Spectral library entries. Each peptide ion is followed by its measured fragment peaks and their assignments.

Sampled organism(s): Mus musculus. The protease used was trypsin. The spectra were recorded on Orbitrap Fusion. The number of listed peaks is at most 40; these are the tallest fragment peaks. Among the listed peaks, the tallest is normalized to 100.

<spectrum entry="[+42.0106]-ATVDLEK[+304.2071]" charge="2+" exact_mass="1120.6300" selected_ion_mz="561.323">
<masses>149.156 149.161 149.165 149.170 149.175 149.185 149.191 149.195 149.200 149.205 149.209 149.214 149.219 149.228 169.098 173.129 187.108 197.093 201.124 215.103 230.171 232.178 233.181 268.166 286.177 296.161 305.215 314.172 316.151 411.189 429.198 451.322 522.877 580.365 671.345 693.449 808.476 976.269 1063.927 1077.404</masses>
<heights>15 14 22 21 17 66 31 21 25 11 12 13 8 8 13 43 9 45 40 82 13 8 10 51 11 36 20 22 87 32 8 100 8 71 8 33 38 8 8 8</heights>
<label>"" "" "" "" "" "" "" "" "" "" "" "" "" "" "" "int TV-CO" "a2+" "b2-H2O+" "int TV" "b2+" "" "" "" "" "a3+" "b3-H2O+" "intact tag" "b3+" "int TVD" "b4-H2O+" "b4+" "y1+" "" "y2+" "" "y3+" "y4+" "" "" ""</label>
</spectrum>
Match confidence: 99%

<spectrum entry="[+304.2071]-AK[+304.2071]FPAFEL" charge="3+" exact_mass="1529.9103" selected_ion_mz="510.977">
<masses>113.677 119.131 120.081 120.471 120.915 144.295 145.991 157.842 168.460 185.883 191.192 197.129 198.256 221.689 225.124 242.461 243.135 249.124 277.119 305.216 340.227 367.101 376.253 388.290 398.474 404.782 464.320 477.815 478.317 526.628 526.846 533.870 548.365 562.362 621.898 635.895 802.999 958.910 962.577 1046.093</masses>
<heights>6 7 89 6 6 6 7 8 8 8 11 28 7 8 9 10 35 18 13 11 10 9 16 11 9 70 29 22 100 9 10 8 43 61 15 9 10 9 10 9</heights>
<label>"" "" "imm(F)" "" "" "" "" "" "" "" "" "" "" "" "" "" "y2-H2O+" "int FE-CO" "int FE" "intact tag" "" "" "b1+" "" "" "b2++" "" "" "b3++" "" "b4++" "" "" "b5++" "" "b6++" "" "" "" ""</label>
</spectrum>
Match confidence: 98%

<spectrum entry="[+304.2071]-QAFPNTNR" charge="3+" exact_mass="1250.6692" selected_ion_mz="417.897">
<masses>120.078 120.081 149.131 149.151 149.160 149.164 149.168 149.172 149.176 149.185 149.190 149.194 149.198 149.202 149.206 149.214 175.120 212.104 214.051 225.447 289.164 305.215 313.151 322.243 390.211 405.279 433.275 444.620 449.300 460.230 476.317 487.229 504.255 504.312 544.324 584.281 601.308 666.051 701.183 973.368</masses>
<heights>6 100 6 8 12 10 16 17 11 54 17 13 15 11 12 7 6 11 6 6 7 21 8 14 7 15 81 6 8 6 12 10 18 25 7 6 38 7 7 6</heights>
<label>"" "imm(F)" "" "" "" "" "" "" "" "" "" "" "" "" "" "" "y1+" "int PN" "" "" "y2+" "intact tag" "int PNT" "" "y3+" "a1+" "b1+" "" "" "" "a2+" "y4-NH3+" "y4+" "b2+" "" "y5-NH3+" "y5+" "" "" ""</label>
</spectrum>
Match confidence: 99%

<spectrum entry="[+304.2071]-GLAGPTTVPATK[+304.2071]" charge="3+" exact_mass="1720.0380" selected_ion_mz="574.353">
<masses>141.102 169.097 181.098 181.536 232.177 238.119 256.130 261.223 264.135 273.683 282.145 295.141 302.194 305.215 305.684 321.156 351.728 362.237 388.289 424.753 433.757 442.763 447.326 451.321 475.321 546.359 552.369 603.380 605.396 623.406 702.448 720.459 783.470 801.480 858.498 866.505 884.518 902.530 983.590 1646.731</masses>
<heights>10 10 8 5 6 13 3 3 16 4 4 3 5 9 3 7 8 8 3 5 12 11 8 19 29 43 27 100 4 17 6 42 9 7 3 4 23 7 3 3</heights>
<label>"int PA-CO" "int PA" "" "" "" "int GPT-H2O" "int GPT" "" "" "" "" "" "" "intact tag" "" "" "y4-H2O++" "b1+" "" "" "" "" "a2+" "y1+" "b2+" "b3+" "y2+" "b4+" "y3-H2O+" "y3+" "y4-H2O+" "y4+" "b6-H2O+" "b6+" "" "" "b7-H2O+" "b7+" "b8-H2O+" ""</label>
</spectrum>
Match confidence: 99%

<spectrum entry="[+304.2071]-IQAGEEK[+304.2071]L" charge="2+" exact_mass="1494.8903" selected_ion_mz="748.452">
<masses>173.125 181.546 199.526 202.085 230.171 232.177 299.656 300.396 305.216 351.318 365.290 369.993 388.290 390.305 418.300 518.362 542.011 546.358 564.406 581.818 617.397 637.653 657.298 674.417 803.462 879.515 912.628 949.529 950.549 1061.583 1084.098 1100.050 1334.761 1335.771 1336.767 1338.774 1340.772 1440.215 1491.652 1495.100</masses>
<heights>13 19 13 12 31 18 14 12 67 13 12 12 20 75 100 14 13 55 28 15 38 14 14 21 22 47 13 25 28 15 15 13 29 30 49 39 29 13 15 13</heights>
<label>"" "" "" "" "" "" "" "" "intact tag" "" "" "" "" "a1+" "b1+" "a2+" "" "b2+" "y2+" "" "b3+" "" "" "b4+" "b5+" "y5+" "" "" "y6+" "y7-NH3+" "" "" "" "" "" "" "" "" "" ""</label>
</spectrum>
Match confidence: 99%